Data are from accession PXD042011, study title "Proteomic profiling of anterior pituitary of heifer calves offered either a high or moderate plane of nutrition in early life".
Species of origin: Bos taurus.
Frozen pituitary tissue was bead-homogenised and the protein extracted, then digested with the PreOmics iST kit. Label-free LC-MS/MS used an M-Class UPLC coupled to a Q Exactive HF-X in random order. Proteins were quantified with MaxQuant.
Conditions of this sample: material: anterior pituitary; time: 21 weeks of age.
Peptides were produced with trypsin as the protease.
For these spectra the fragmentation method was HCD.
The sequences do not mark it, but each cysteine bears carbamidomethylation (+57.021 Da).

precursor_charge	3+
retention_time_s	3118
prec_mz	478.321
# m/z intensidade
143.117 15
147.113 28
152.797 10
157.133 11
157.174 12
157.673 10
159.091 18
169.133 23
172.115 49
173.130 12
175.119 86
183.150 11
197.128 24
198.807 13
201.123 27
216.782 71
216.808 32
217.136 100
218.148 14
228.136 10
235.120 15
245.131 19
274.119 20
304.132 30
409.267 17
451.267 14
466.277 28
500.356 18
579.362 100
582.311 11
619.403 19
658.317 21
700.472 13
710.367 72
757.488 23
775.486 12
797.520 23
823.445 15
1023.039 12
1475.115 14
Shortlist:
  RLRPLPTVIVIR (confidence 90%)
Molecular formula: C66H121N21O14 | Calculated mass: 1431.9402 Da | Intensity explained: 16% | Cleavages seen: 4 of 11 | Organism: Bos taurus | Order taken from the database: R1-L5, T7-V8, I9-I11
Peak annotations: 175.119 -> y1+, 409.267 -> b3-NH3+, 500.356 -> y4+, 619.403 -> b5-NH3+, 700.472 -> y6+, 797.520 -> y7+